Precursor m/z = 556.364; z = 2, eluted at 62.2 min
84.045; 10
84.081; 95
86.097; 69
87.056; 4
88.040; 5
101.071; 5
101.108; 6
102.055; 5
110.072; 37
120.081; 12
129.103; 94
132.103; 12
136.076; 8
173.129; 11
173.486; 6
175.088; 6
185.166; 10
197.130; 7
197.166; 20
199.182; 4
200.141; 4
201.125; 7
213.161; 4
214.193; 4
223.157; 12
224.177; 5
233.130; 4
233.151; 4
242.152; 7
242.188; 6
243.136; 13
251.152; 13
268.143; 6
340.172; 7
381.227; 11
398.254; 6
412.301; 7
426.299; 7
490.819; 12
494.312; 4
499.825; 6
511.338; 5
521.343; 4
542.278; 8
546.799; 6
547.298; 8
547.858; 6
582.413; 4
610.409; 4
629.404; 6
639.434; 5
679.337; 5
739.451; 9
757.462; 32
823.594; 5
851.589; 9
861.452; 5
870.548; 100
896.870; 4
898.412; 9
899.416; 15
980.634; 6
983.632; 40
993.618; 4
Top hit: KIIQRLVEI, probability 99%
Modified residues: none
Elemental formula: C51H94N14O13
Theoretical neutral mass: 1110.7125 Da
Share of listed intensity explained: 55%
Bonds covered: 7 of 8
Protein: Serine/threonine-protein phosphatase 6 regulatory subunit 3 (PPP6R3, Q5H9R7)
Position in protein: 190-198
Species: Homo sapiens
Neutral mass: 1110.713 Da
Stretches of unproven order: L6-V7
Peaks accounted for:
- y1, 132.103
- y5, 629.404
- y6, 757.462
- y7, 870.548
- y8, 983.632
- b2, 242.188
- b5, 639.434
- b7, 851.589
- b7 2+, 426.299
- b8, 980.634
- b8 2+, 490.819
- y2-H2O, 243.136
- y6-H2O, 739.451
- b2-H2O, 224.177
- a1, 101.108
- a2, 214.193
- a7, 823.594
- prec-NH3 2+, 547.858
- int. IQR, 398.254
- int. IIQR, 511.338
- imm(E-H2O), 84.045
- imm(K-NH3), 84.081
- imm(L/I), 86.097
- imm(Q), 101.071
- imm(E), 102.055

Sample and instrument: The specimen is from Homo sapiens. Sample details: run type: fraction series; strain: SK-N-MC expressing HLA-A*02:01; material: cells; health: Ewing sarcoma; treatment: interferon gamma; dose: 100 IU/mL; time: 24 h; extract: HLA class I peptides (bb7.2 immunoprecipitation); fraction: 3. The peptides went into the measurement without being digested by a protease. MS2 spectra: HCD, acquired on Orbitrap Fusion.